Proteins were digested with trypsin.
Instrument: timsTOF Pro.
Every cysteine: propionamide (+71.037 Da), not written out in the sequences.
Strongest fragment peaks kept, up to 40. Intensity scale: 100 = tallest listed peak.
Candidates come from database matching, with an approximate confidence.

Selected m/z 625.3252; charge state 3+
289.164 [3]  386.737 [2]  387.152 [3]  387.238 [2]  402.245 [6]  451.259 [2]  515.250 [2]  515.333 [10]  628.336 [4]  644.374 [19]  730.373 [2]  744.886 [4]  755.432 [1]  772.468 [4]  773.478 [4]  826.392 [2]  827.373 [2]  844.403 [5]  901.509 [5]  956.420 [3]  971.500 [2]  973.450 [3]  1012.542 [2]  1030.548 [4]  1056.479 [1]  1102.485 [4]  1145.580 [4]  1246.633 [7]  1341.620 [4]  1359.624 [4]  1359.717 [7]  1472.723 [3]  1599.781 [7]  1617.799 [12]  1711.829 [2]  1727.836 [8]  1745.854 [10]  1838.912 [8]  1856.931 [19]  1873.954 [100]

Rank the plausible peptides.
KQEELTDEEKEIINR (99%)

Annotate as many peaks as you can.
289.164: y_2
386.737: y_6++
387.152: internal QEE
402.245: y_3
451.259: y_7++
515.250: b_4
515.333: y_4
628.336: b_5
644.374: y_5
744.886: y_12++
755.432: y_6-NH3
772.468: y_6
826.392: b_7-H2O
827.373: b_7-NH3
844.403: b_7
901.509: y_7
956.420: b_8-NH3
973.450: b_8
1012.542: y_8-H2O
1030.548: y_8
1102.485: b_9
1145.580: y_9
1246.633: y_10
1341.620: b_11-H2O
1359.624: b_11
1359.717: y_11
1472.723: b_12
1599.781: y_13-H2O
1617.799: y_13
1727.836: y_14-H2O
1745.854: y_14
1873.954: precursor

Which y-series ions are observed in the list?
y2, y3, y4, y5, y6, y7, y8, y9, y10, y11, y12, y13 and y14.

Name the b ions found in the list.
b4, b5, b7, b8, b9, b11 and b12.

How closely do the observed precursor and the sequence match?
The calculated m/z comes out at 625.3216, for an error of +5.8 ppm.